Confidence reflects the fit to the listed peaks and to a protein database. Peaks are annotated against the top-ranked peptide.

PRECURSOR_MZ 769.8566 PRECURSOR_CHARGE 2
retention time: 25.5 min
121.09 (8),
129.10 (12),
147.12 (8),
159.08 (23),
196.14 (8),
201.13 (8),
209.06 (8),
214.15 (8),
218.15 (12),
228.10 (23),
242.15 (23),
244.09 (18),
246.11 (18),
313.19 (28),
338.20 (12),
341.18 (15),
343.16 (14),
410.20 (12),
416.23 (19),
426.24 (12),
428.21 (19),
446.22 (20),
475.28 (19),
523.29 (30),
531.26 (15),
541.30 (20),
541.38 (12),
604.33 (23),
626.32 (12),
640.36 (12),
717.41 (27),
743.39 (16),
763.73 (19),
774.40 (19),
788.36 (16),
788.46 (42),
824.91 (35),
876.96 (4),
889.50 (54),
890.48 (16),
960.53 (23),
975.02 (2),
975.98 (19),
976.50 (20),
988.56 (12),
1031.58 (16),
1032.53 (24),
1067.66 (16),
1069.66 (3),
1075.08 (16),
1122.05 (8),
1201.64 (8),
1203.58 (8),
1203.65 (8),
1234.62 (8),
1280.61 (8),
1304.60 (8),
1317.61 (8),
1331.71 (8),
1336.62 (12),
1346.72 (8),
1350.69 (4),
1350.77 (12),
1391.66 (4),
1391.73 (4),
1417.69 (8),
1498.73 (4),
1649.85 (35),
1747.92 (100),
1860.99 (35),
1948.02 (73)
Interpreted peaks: y4 416.23; y5 +D 531.26; y7 +AW 788.36; y12 1304.60; y13 +S 1391.66
Interpretation: FSGMTNLAWDPSGR (prob. 0.90)
Modifications: none
Formula: C67H99N19O21S
Explained intensity: 5%
Bond coverage: 5 of 13
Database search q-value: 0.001
Neutral mass: 1537.699 Da
Probably mixed in: TGSISIVTESKDQATAIESQLK, charge 3, m/z 769.41; its peaks: b2 159.08; b3 246.11; y7 788.46; y8 889.50; y16 1747.92

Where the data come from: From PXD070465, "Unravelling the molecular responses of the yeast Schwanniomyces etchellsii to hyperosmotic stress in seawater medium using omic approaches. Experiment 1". Schwanniomyces etchellsii was grown in freshwater-based (YPD) or seawater-based (SW-YPD) medium and sampled at different growth stages. Proteomes were compared to find molecular features behind its halotolerance. The sample: organism: Schwanniomyces etchellsii; strain: CECT 11406; material: yeast cells. Proteins were digested with trypsin. Instrument for these spectra: TripleTOF 6600+.